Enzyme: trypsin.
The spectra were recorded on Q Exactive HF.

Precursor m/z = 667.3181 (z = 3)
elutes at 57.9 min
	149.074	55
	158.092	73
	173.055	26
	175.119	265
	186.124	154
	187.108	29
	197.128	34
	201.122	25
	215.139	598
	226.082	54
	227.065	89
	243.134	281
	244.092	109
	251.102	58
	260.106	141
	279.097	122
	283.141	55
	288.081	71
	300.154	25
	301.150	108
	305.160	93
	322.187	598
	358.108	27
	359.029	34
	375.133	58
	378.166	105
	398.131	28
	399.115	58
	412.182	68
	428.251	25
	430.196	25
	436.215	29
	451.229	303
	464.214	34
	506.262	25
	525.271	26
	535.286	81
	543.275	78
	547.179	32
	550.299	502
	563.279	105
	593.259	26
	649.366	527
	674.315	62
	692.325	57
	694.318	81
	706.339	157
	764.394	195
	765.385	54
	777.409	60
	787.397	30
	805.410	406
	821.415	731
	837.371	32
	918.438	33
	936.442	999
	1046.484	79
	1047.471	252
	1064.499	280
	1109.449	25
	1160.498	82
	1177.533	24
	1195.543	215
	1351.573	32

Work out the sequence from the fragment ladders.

With m/z 667.3181 and charge 3+, the precursor has a neutral mass of 1998.932 Da.

In the y series, reading runs from the C-terminus and begins at water plus a proton (19.018):
y1 175.119: +156.101 = R
y2 322.187: +147.068 = F
y3 451.229: +129.042 = E
y4 550.299: +99.070 = V
y5 649.366: +99.067 = V
y6 764.394: +115.028 = D
y7 821.415: +57.021 = G
y 1195.543: +374.128 = unidentified residues
Difference between MH+ and the last y ion: 804.40 = unidentified residues

b series, read from the N-terminus, beginning at a proton (1.007):
b2 243.134: +242.127 = a gap that may be E + L/I, or K + N (this step gives no order)
b3 300.154: +57.020 = G
b4 428.251: +128.097 = K
b5 543.275: +115.024 = D
b6 706.339: +163.064 = Y
b7 805.410: +99.071 = V
b8 936.442: +131.032 = M
b9 1064.499: +128.057 = Q
b 1351.573: +287.074 = unidentified residues

From b 1064.499, y 821.415 and the neutral mass: 115.03 = D

Together the steps give [gap 242.127]GKDYVMQDGDVVEFR, with each open stretch written as its mass.

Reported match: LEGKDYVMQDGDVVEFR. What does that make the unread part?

Gap 242.127 -> LE (242.127)
Total: 1998.936 Da calculated, 1998.932 Da from the precursor.

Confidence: confident, 99%
Ions assigned: 936.442: b8, 821.415: y7, 322.187: y2, 215.139: a2, 649.366: y5, 550.299: y4, 805.410: b7, 451.229: y3, 243.134: b2, 1064.499: b9, 175.119: y1, 1047.471: b9-NH3, 1195.543: y10, 764.394: y6, 706.339: b6, 186.124: GK internal, 260.106: MQ internal, 279.097: DY internal, 244.092: QD internal, 301.150: GKD internal, 378.166: DYV internal, 305.160: y2-NH3, 1046.484: b9-H2O, 543.275: b5, 158.092: y1-NH3, 288.081: DGD internal, 777.409: a7, 375.133: MQD internal, 251.102: DY-CO internal, 464.214: GKDY internal, 918.438: b8-H2O, 1351.573: b12, 787.397: b7-H2O, 173.055: DG internal, 525.271: b5-H2O, 428.251: b4, 506.262: KDYV internal, 300.154: b3, 1177.533: y10-H2O